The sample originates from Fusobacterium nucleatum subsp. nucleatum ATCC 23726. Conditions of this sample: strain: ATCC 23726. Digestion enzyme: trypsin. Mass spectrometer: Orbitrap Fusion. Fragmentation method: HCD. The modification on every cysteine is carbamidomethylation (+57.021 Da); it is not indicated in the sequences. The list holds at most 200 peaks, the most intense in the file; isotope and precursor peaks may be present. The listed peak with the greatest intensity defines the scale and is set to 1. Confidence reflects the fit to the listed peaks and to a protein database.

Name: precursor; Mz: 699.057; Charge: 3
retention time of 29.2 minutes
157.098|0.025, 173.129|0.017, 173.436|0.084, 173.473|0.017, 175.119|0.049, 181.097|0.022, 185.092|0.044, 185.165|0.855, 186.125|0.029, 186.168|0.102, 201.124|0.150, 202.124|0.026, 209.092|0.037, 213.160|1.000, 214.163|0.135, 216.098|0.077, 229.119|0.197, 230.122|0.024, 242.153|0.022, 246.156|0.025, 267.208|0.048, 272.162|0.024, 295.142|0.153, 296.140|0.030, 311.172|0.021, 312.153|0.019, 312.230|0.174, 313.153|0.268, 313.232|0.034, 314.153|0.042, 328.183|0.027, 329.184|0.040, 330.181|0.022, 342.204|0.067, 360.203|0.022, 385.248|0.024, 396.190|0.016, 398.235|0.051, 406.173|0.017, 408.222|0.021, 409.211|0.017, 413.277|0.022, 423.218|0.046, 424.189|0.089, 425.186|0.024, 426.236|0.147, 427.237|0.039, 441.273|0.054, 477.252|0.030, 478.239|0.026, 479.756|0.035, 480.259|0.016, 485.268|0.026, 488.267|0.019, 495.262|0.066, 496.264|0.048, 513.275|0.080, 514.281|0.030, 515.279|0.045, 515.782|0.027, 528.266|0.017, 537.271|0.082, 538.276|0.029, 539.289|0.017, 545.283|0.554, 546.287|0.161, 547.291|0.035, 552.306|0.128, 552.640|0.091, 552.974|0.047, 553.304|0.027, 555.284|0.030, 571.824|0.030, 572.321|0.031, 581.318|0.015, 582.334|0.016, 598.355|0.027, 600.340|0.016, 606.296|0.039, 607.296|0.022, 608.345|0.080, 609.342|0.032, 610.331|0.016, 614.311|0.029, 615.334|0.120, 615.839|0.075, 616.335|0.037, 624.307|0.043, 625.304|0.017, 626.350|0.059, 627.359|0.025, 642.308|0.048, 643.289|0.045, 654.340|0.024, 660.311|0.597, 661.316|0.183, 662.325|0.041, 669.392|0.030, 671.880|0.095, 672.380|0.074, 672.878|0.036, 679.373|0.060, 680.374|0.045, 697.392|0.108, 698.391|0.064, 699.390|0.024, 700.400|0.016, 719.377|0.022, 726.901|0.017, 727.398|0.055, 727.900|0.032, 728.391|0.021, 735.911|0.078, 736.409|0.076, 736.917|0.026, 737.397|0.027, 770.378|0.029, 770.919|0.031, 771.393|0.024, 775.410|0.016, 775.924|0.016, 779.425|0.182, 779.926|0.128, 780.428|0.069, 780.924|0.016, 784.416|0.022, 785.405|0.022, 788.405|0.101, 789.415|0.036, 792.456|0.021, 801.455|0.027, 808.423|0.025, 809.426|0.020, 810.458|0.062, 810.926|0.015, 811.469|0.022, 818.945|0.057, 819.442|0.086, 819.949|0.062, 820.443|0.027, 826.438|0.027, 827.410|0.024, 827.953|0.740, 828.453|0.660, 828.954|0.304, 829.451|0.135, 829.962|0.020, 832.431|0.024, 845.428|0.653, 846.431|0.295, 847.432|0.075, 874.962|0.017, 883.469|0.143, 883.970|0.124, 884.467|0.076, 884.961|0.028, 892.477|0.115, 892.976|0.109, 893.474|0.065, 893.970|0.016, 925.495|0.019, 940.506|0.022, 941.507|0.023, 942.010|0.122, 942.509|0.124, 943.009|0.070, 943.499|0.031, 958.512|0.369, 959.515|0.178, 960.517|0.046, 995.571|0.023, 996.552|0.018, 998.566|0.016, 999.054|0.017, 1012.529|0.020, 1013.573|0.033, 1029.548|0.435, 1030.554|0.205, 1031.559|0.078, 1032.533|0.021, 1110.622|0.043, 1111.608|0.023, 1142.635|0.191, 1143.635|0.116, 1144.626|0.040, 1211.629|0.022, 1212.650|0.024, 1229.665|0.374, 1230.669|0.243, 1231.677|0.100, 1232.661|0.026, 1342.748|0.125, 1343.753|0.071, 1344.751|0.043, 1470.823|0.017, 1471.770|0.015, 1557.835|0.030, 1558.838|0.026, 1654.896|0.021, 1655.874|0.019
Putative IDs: {"VLVEPSQLSLAIGKN[Deamidated]GQNAR": "99%"}
Explained intensity: 81%; Bonds covered: 18 of 19; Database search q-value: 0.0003; Taxon: Fusobacterium nucleatum; Order not shown by the fragments: V1-L2
Ions assigned:
213.16  b2
185.17  a2
827.95  y16^2
828.45  y16^2 isotope
845.43  y8
660.31  y6
545.28  y5
1029.55  y10
1229.67  y12
958.51  y9
828.95  y16^2 2nd isotope
846.43  y8 isotope
313.15  PSQ internal
1230.67  y12 isotope
1030.55  y10 isotope
229.12  VE internal
1142.64  y11
661.32  y6 isotope
779.43  y15^2
959.52  y9 isotope
312.23  b3
546.29  y5 isotope
295.14  PSQ-H2O internal
201.12  LS internal
426.24  PSQL internal
883.47  y17-H2O^2
829.45  y16^2 3rd isotope
214.16  b2 isotope
779.93  y15^2 isotope
1342.75  y13
883.97  y17-H2O^2 isotope
942.51  y18^2 isotope
942.01  y18^2
615.33  y12^2
1143.64  y11 isotope
892.48  y17^2
892.98  y17^2 isotope
186.17  a2 isotope
788.41  y7
1231.68  y12 2nd isotope
671.88  y13^2
819.44  y16-NH3^2
1031.56  y10 2nd isotope
735.91  y14^2
216.10  SQ internal
736.41  y14^2 isotope
884.47  y17-H2O^2 2nd isotope
847.43  y8 2nd isotope
615.84  y12^2 isotope
672.38  y13^2 isotope
1343.75  y13 isotope
943.01  y18^2 2nd isotope
780.43  y15^2 2nd isotope
342.20  LVE internal
893.47  y17^2 2nd isotope
819.95  y16-NH3^2 isotope
818.95  y16-H2O^2
727.40  y14-NH3^2
441.27  b4
175.12  y1
423.22  y8^2
960.52  y9 2nd isotope
515.28  y10^2
643.29  y6-NH3
185.09  PS internal
1344.75  y13 2nd isotope
314.15  PSQ internal isotope
662.33  y6 2nd isotope
329.18  SQL internal
427.24  PSQL internal isotope
789.42  y7 isotope
672.88  y13^2 2nd isotope
479.76  y9^2
547.29  y5 2nd isotope
313.23  b3 isotope
727.90  y14-NH3^2 isotope
572.32  y11^2 isotope
770.92  y15-NH3^2
571.82  y11^2
1557.84  y15
186.13  GK internal
515.78  y10^2 isotope
820.44  y16-NH3^2 2nd isotope
736.92  y14^2 2nd isotope
1558.84  y15 isotope
246.16  y2
157.10  PS-CO internal
230.12  VE internal isotope
272.16  SLA internal
385.25  LSLA internal
1212.65  y12-NH3
242.15  QL internal
360.20  y3
413.28  a4
311.17  SQL-H2O internal
1654.90  y16
1012.53  y10-NH3
488.27  y4
173.13  LS-CO internal
726.90  y14-H2O^2
1470.82  y14
893.97  y17^2 3rd isotope
780.92  y15^2 3rd isotope
480.26  y9^2 isotope